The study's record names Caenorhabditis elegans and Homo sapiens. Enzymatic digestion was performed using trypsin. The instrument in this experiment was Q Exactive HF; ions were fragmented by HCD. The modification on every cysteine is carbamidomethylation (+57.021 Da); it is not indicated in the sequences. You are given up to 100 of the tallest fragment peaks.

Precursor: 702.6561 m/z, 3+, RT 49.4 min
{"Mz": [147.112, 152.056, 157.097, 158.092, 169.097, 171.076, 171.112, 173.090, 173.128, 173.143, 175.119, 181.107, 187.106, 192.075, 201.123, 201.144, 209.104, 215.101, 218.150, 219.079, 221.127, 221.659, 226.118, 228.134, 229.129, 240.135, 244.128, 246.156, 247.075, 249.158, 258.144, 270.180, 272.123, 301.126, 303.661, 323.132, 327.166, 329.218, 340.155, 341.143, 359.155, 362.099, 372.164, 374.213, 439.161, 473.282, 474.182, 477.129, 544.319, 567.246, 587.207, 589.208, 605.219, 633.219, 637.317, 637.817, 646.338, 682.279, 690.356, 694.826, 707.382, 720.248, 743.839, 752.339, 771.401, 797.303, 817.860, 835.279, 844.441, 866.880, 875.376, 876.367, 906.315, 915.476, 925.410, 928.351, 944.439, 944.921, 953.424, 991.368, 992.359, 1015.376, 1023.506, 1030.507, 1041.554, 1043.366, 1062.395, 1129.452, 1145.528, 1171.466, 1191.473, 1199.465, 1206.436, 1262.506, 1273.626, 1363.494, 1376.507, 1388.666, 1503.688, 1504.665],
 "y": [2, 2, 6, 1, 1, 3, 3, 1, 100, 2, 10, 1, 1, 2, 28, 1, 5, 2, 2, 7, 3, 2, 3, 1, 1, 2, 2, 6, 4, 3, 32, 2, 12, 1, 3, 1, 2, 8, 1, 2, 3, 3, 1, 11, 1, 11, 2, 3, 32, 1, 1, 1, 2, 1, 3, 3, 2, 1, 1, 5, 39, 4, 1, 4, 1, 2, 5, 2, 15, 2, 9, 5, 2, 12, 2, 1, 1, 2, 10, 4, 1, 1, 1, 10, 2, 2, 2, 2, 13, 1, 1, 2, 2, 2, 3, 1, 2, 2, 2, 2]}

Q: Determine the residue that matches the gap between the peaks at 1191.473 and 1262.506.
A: The spacing of 71.033 matches alanine (A), whose residue mass is 71.037.

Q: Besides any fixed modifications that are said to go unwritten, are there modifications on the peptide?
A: No, nothing to report.

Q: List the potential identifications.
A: SLGVDMDDKDDAHYAVQAR, probability 99%

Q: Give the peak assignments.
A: {"157.10": "internal GV", "158.09": "y(1)-NH3", "171.11": "internal LG", "173.13": "a(2)", "175.12": "y(1)", "181.11": "internal AH-CO", "187.11": "internal VD-CO", "201.12": "b(2)", "209.10": "internal AH", "215.10": "internal VD", "219.08": "internal DM-CO", "228.13": "internal VQ", "229.13": "y(2)-NH3", "240.14": "b(3)-H2O", "244.13": "internal DK", "246.16": "y(2)", "247.08": "internal DM", "258.14": "b(3)", "270.18": "internal LGV", "272.12": "internal GVD", "359.16": "internal DDK", "362.10": "internal DMD", "372.16": "internal AHY", "374.21": "y(3)", "473.28": "y(4)", "474.18": "internal DDKD", "477.13": "internal DMDD", "544.32": "y(5)", "637.32": "y(11)++", "637.82": "y(11)++ 13C", "690.36": "y(6)-NH3", "694.83": "y(12)++", "707.38": "y(6)", "743.84": "y(13)-NH3++", "752.34": "y(13)++", "817.86": "y(14)++", "844.44": "y(7)", "866.88": "b(16)++", "875.38": "y(15)++", "915.48": "y(8)", "944.92": "y(17)-NH3++", "953.42": "y(17)++", "1030.51": "y(9)", "1145.53": "y(10)", "1191.47": "b(11)", "1262.51": "b(12)", "1273.63": "y(11)", "1388.67": "y(12)", "1503.69": "y(13)"}

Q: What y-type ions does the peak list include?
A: y1, y2, y3, y4, y5, y6, y7, y8, y9, y10, y11, y12, y13, y14, y15 and y17.

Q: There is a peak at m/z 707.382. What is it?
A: For m/z 707.382, the assignment is y(6): the last 6 residues (YAVQAR), charge 1+.